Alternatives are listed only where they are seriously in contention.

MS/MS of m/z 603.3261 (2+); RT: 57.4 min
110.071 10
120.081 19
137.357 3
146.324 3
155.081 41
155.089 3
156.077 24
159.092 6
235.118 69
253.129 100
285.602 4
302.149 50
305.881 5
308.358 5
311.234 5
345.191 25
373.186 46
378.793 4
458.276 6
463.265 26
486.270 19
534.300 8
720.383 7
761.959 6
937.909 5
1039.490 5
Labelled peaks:
156.077 y1
253.129 y2
463.265 y4
534.300 y5
720.383 y6
155.081 b2
302.149 b3
373.186 b4
486.270 b5
235.118 y2-H2O
345.191 a4
458.276 a5
110.071 immonium H
120.081 immonium F
159.092 immonium W
Proposed peptide: PGFAIWAPLPH
Confidence: almost certain, 99%
Molecular formula: C61H84N14O12
Calculated mass: 1204.6393 Da
Backbone bonds with an ion: 8 of 10
Organism: Homo sapiens
Measured neutral mass: 1204.638 Da
Residues whose order the peaks leave open: P1-G2, P8-L9

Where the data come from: The biological source of the sample is Homo sapiens. Ions fragmented via HCD.